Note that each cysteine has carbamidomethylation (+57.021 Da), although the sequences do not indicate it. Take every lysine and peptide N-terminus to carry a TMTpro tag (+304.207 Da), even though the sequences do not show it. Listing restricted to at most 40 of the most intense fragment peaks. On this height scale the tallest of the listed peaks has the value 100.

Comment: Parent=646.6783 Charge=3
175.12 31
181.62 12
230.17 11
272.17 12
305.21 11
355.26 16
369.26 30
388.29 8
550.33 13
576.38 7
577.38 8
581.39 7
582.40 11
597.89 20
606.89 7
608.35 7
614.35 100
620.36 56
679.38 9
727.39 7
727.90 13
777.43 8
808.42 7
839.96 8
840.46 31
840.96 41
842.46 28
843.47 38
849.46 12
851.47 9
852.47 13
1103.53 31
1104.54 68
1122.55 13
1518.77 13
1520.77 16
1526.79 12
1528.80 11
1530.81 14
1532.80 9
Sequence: KPS(+79.97)EEEYVIR
Assignment confidence: 0.99
PTMs: phosphorylation on S3; Mass error: -1.3 ppm; Share of listed intensity explained: 19%; From protein: Rho guanine nucleotide exchange factor 6 (ARHGEF6, Q15052); Protein positions: 638-647; Organism: Homo sapiens; Neutral mass: 1937.013 Da
What each peak is: 175.12 is y1 | 305.21 is cleaved tag | 369.26 is b1^2 | 550.33 is y4 | 679.38 is y5 | 727.39 is b7-98^2 | 727.90 is b7-98^2 iso1 | 808.42 is y6 | 1103.53 is y9-98

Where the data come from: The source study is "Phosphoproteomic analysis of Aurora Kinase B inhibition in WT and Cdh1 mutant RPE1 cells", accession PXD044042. The sample is from Homo sapiens. The proteins had been digested by trypsin. Fragmentation was carried out by HCD, with Orbitrap Eclipse as the instrument.